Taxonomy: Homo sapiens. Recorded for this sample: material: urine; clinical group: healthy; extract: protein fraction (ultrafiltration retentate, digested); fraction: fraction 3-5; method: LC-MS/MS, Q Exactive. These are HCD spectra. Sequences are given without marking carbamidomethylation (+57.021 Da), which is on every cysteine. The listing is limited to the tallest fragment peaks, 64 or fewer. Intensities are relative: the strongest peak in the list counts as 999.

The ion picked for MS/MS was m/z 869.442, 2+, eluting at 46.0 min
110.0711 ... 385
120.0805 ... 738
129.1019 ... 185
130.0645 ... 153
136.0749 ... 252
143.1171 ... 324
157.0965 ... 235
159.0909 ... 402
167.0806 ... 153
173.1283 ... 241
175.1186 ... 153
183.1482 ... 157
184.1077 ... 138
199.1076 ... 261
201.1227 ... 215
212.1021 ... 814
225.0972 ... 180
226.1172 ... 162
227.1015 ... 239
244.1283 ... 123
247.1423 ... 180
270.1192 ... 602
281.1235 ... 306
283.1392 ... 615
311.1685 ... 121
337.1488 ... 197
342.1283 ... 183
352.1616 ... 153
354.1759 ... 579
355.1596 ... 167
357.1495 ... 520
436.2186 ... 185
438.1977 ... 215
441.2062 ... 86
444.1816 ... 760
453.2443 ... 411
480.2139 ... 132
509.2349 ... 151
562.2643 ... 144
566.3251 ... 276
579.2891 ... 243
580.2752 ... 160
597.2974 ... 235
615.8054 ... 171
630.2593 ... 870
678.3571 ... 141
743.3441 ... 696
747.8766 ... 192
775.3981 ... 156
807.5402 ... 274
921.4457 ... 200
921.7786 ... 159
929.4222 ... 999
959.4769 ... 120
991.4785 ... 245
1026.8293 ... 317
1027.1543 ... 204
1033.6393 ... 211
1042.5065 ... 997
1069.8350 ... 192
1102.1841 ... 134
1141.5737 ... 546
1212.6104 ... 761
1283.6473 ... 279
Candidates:
#1 VGSPNAAVLWLWSSHN (99%)
Molecular formula: C80H116N22O22
Bonds covered: 12 of 15
Protein's organism: Homo sapiens
Neutral mass: 1736.869 Da
Interpreted peaks: y_2 270.1192, y_3 357.1495, y_4 444.1816, y_5 630.2593, y_6 743.3441, y_7 929.4222, y_8 1042.5065, y_9 1141.5737, y_10 1212.6104, y_11 1283.6473, y_13²⁺ 747.8766, b_2 157.0965, b_3 244.1283, b_7 597.2974, b_3-H2O 226.1172, b_5-NH3 438.1977, b_6-NH3 509.2349, b_7-H2O 579.2891, b_7-NH3 580.2752, b_8-H2O 678.3571, a_2 129.1019, internal PN-CO 184.1077, internal PN 212.1021, internal SH 225.0972, internal PNA 283.1392, internal PNAA 354.1759, internal PNAAV 453.2443, internal PNAAVL 566.3251, immonium H 110.0711, immonium W 159.0909